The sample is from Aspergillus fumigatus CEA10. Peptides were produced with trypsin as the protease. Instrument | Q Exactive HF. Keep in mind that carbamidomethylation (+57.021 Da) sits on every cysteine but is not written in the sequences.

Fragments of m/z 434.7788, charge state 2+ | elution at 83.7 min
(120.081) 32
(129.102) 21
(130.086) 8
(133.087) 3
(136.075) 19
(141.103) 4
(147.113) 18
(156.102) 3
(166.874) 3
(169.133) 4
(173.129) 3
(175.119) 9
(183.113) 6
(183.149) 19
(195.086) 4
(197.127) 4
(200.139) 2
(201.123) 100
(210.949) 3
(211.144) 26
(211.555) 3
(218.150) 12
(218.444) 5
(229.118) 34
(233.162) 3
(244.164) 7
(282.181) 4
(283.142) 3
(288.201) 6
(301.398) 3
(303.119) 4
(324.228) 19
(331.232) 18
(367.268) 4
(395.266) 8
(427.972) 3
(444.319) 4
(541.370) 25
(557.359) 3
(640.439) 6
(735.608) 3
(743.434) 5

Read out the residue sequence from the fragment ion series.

The neutral mass of the precursor (m/z 434.7788, 2+) is 867.543 Da.

y-ion series, C-terminus onward, starting at 19.018 (water plus a proton):
y1 147.113: +128.095 = K
y2 218.150: +71.037 = A
y3 331.232: +113.082 = L/I
y4 444.319: +113.087 = L/I
y5 541.370: +97.051 = P
y6 640.439: +99.069 = V
Going from the last y ion to the whole peptide (MH+): 228.11 = a gap, perhaps D + L/I, or E + V, or M + P

So far the sequence reads (228.11 Da)VPLLAK, with masses in place of the unread parts. Each L may be isoleucine.

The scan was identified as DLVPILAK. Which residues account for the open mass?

228.11: DL, 228.111 by calculation
Its calculated mass is 867.543 Da, and the precursor gives 867.543.

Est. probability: 0.99
Fragment ions:
201.123  a2
229.118  b2
211.144  internal PI
541.370  y5
129.102  y1-H2O
183.149  internal PI-CO
324.228  internal PIL
147.113  y1
331.232  y3
218.150  y2
130.086  y1-NH3
395.266  internal PILA
640.439  y6
197.127  internal VP
444.319  y4
169.133  internal VP-CO
200.139  y2-H2O